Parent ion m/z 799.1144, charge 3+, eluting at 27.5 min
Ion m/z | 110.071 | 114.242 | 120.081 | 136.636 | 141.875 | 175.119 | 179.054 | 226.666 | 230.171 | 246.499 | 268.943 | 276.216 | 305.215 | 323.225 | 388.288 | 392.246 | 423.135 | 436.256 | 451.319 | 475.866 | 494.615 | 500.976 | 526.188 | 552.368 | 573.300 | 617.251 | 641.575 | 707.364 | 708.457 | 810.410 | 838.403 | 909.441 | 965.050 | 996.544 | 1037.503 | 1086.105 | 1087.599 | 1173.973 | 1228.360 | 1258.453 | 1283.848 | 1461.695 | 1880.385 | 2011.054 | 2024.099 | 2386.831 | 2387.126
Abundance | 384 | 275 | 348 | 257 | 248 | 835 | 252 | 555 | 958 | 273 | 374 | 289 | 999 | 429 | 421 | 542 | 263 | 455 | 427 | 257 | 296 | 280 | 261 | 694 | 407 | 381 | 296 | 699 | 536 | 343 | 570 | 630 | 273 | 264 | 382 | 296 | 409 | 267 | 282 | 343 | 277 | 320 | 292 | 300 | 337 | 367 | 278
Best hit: (tmtpro)-SNNSMAQAM(ox)K(tmtpro)GVTK(tmtpro) (0.99)
Chemical formula: C82[13C]21H178N22[15N]6O31S2
Monoisotopic mass: 2394.3181 Da
Precursor error: +1.4 ppm
Cleavages seen: 8 of 13
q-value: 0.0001
Protein match: Charged multivesicular body protein 2a (CHMP2A, O43633)
Organism: Homo sapiens
Observed mass: 2394.321 Da
Residues the ladder does not order: N2-S4, A8-K10, G11-V12
Annotation: {"305.22": "tag ion", "392.25": "b(1)", "451.32": "y(1)", "552.37": "y(2)", "707.36": "b(4)", "708.46": "y(4)", "810.41": "a(5)", "838.40": "b(5)", "909.44": "b(6)", "1037.50": "b(7)"}

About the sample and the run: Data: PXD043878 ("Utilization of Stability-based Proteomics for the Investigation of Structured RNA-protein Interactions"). The sample comes from Homo sapiens. LNCaP nuclear lysates treated with RNA ligands; SPROX, TPP or triple helix pulldown; iFASP digestion, TMT 16-plex labelling, offline C18 cleanup; LC-MS/MS on Orbitrap Exploris 480. Sample conditions: strain: LNCaP; material: nuclear lysate. The peptides come from proteins digested with trypsin. Data were collected with HCD fragmentation on Orbitrap Exploris 480.